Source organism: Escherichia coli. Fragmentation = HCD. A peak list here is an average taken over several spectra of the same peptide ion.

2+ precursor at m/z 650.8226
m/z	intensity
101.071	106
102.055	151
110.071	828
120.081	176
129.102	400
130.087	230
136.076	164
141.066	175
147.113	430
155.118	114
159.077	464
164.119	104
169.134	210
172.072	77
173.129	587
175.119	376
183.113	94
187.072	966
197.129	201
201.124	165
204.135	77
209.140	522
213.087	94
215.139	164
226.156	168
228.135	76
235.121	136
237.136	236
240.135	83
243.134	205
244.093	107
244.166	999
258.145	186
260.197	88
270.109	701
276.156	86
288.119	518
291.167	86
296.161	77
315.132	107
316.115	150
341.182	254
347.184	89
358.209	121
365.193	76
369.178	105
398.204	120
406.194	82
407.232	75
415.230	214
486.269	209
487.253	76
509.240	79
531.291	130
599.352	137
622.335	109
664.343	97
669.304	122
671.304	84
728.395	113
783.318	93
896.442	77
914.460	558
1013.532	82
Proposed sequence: GETVGQ[Deamidated]ELAGNPK
Assignment confidence: near certain
Molecular formula: C54H89N15O22 | Calculated monoisotopic mass: 1299.6307 Da | Taxon: Escherichia coli
Matched peaks:
101.071	106	?
102.055	151	immonium E
110.071	828	?
120.081	176	?
129.102	400	y1-H2O
130.087	230	y1-NH3
136.076	164	?
141.066	175	?
147.113	430	y1
155.118	114	?
159.077	464	a2
164.119	104	?
169.134	210	?
172.072	77	int(GN)
173.129	587	int(TV-CO)
175.119	376	?
183.113	94	int(TV-H2O)
187.072	966	b2
197.129	201	?
201.124	165	int(TV)
204.135	77	?
209.140	522	?
213.087	94	?
215.139	164	int(EL-CO)
226.156	168	y2-H2O
228.135	76	?
235.121	136	?
237.136	236	?
240.135	83	int(TVG-H2O)
243.134	205	int(EL)
244.093	107	?
244.166	999	y2
258.145	186	int(TVG)
260.197	88	?
270.109	701	b3-H2O
276.156	86	?
288.119	518	b3
291.167	86	?
296.161	77	?
315.132	107	?
316.115	150	int(GQ[Deamidated]E)
341.182	254	y3-NH3
347.184	89	?
358.209	121	y3
365.193	76	?
369.178	105	b4-H2O
398.204	120	y4-NH3
406.194	82	?
407.232	75	?
415.230	214	y4
486.269	209	y5
487.253	76	?
509.240	79	?
531.291	130	?
599.352	137	y6
622.335	109	?
664.343	97	?
669.304	122	?
671.304	84	?
728.395	113	y7
783.318	93	?
896.442	77	y9-H2O
914.460	558	y9
1013.532	82	y10